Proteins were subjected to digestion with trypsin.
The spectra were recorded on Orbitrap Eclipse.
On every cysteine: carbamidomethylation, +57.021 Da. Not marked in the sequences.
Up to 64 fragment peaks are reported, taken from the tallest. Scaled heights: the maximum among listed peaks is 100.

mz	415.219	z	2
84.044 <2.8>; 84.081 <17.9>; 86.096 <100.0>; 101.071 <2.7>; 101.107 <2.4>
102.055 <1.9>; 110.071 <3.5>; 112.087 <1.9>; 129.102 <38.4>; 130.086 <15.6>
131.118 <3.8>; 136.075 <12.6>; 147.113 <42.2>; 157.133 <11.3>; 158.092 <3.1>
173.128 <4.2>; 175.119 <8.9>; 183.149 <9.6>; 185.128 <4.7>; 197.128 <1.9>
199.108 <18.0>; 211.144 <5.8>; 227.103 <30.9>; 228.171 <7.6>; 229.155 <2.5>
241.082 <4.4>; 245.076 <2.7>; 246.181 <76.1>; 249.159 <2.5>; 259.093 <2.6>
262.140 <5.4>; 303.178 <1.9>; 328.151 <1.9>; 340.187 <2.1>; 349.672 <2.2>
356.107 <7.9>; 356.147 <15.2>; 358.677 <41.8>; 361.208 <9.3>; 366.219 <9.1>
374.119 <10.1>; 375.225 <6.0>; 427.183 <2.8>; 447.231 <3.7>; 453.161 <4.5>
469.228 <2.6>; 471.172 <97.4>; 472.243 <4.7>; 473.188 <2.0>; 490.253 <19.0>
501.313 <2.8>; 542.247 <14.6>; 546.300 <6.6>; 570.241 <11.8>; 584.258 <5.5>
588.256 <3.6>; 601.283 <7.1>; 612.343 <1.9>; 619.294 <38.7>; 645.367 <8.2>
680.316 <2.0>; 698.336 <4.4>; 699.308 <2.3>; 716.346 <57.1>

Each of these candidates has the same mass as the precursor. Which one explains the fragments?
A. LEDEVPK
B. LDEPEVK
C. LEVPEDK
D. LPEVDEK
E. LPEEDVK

E fits best.

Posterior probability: 0.99
Fragment assignments:
  84.044 immonium E-18
  84.081 immonium K-17
  86.096 immonium L/I
  101.107 immonium K
  102.055 immonium E
  129.102 y1-18
  130.086 y1-17
  147.113 y1
  183.149 a2
  199.108 internal PE-28
  211.144 b2
  227.103 internal PE
  228.171 y2-18
  229.155 y2-17
  241.082 internal EE-18
  245.076 internal ED
  246.181 y2
  259.093 internal EE
  340.187 b3
  349.672 y6-18^2
  356.107 internal EED-18
  356.147 internal PEE
  358.677 y6^2
  361.208 y3
  374.119 internal EED
  469.228 b4
  471.172 internal PEED
  472.243 y4-18
  473.188 internal EEDV
  490.253 y4
  570.241 internal PEEDV
  584.258 b5
  601.283 y5-18
  619.294 y5
  698.336 y6-18
  716.346 y6